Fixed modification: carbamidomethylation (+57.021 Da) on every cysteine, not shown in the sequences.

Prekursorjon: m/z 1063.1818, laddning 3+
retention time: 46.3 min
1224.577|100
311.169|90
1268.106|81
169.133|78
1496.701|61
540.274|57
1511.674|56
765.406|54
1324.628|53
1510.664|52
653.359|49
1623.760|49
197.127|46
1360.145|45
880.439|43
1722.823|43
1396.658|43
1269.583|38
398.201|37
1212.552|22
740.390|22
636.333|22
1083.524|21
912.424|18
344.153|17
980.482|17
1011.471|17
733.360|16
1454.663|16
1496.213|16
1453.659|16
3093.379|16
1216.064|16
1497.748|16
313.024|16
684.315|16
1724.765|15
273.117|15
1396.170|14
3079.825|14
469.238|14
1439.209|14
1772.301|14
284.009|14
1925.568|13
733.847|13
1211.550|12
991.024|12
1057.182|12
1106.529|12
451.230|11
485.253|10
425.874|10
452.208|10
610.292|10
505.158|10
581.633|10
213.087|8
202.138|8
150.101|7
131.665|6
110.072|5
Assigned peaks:
| m/z | ion |
|---|---|
| 765.406 | y7 |
| 880.439 | y8 |
| 1011.471 | y9 |
| 1211.550 | y11 |
| 1453.659 | y14 |
| 1510.664 | y15 |
| 1623.760 | y16 |
| 1722.823 | y17 |
| 1224.577 | y23 2+ |
| 1324.628 | y25 2+ |
| 1360.145 | y26 2+ |
| 1496.213 | y29 2+ |
| 197.127 | b2 |
| 311.169 | b3 |
| 398.201 | b4 |
| 469.238 | b5 |
| 540.274 | b6 |
| 653.359 | b7 |
| 740.390 | b8 |
| 733.360 | b14 2+ |
| 1216.064 | y23-NH3 2+ |
| 451.230 | b5-H2O |
| 452.208 | b5-NH3 |
| 636.333 | b7-NH3 |
| 1212.552 | b12-NH3 |
| 980.482 | b20-NH3 2+ |
| 169.133 | a2 |
| 1057.182 | prec-H2O 3+ |
| 273.117 | NSA internal |
| 344.153 | NSAA internal |
| 110.072 | imm H |
| 1454.663 | y14 isotope |
| 1511.674 | y15 isotope |
Peptide: PVNSAALSPNYDHVVLGGGQEAMDVTTTSTR - confident
Modifications: none; Molecular formula: C134H215N39O49S; Calculated mass: 3186.5252 Da; Intensity explained: 68%; Source protein: Eukaryotic translation initiation factor 3 subunit I (EIF3I, Q13347); Protein positions: 231-261

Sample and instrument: The sample is from Homo sapiens. The protease used was trypsin. The technique used to fragment the peptides was HCD.